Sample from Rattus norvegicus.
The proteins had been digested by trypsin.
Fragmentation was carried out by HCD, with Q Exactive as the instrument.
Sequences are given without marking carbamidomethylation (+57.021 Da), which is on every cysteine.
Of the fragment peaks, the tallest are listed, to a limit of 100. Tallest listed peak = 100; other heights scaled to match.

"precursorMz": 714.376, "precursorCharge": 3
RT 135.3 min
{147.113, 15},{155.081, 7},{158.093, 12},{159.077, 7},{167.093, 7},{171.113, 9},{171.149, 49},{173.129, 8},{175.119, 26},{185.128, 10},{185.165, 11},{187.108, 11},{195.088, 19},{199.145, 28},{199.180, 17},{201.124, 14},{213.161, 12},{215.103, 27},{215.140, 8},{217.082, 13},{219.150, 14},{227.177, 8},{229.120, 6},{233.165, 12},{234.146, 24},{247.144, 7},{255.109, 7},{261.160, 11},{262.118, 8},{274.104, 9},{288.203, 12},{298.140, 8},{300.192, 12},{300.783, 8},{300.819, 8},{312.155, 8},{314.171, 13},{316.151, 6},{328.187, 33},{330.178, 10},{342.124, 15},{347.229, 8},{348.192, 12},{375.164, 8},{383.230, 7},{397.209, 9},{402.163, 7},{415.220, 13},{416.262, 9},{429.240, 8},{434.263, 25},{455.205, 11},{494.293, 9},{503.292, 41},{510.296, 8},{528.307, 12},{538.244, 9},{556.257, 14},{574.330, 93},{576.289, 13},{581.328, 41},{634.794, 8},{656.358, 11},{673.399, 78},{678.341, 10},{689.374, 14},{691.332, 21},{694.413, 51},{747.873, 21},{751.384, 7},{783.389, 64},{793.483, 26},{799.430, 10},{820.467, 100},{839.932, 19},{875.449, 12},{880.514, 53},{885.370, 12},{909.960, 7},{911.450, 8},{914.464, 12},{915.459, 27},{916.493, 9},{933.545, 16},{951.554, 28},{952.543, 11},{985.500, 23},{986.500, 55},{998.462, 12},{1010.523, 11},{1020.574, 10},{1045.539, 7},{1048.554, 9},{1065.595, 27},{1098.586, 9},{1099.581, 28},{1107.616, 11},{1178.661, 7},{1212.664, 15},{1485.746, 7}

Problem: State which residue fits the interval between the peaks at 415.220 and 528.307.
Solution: They sit 113.087 apart, and that matches leucine or isoleucine (L/I) (residue mass 113.084).

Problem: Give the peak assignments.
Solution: y(1) +K = 147.11 | y(2) +S = 234.15 | y(3) +L = 347.23 | y(4) +S = 434.26 | y(5) +F = 581.33 | y(6) +I = 694.41 | y(7) +V = 793.48 | y(8) +S = 880.51 | y(9) +A = 951.55 | y(10) +N = 1065.60 | y(11) +F = 1212.66 | y(14) +GDT = 1485.75 | y(18) 2+ = 914.46 | b(2) +VV = 199.15 | b(3) +D = 314.17 | b(4) +T = 415.22 | b(5) +L = 528.31 | b(7) +GA = 656.36 | y(9)-H2O = 933.55 | y(10)-NH3 = 1048.55 | b(4)-H2O = 397.21 | b(5)-H2O = 510.30 | b(10)-H2O = 911.45 | a(2) = 171.15 | int(GDT) = 274.10 | int(VDT-H2O) = 298.14 | int(SVI) = 300.19 | int(VDT) = 316.15 | int(IFS) = 348.19

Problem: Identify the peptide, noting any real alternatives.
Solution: {"VVDTLGAGDTFNASVIFSLSK": "confident, 99%"}

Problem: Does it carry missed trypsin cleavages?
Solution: No, none.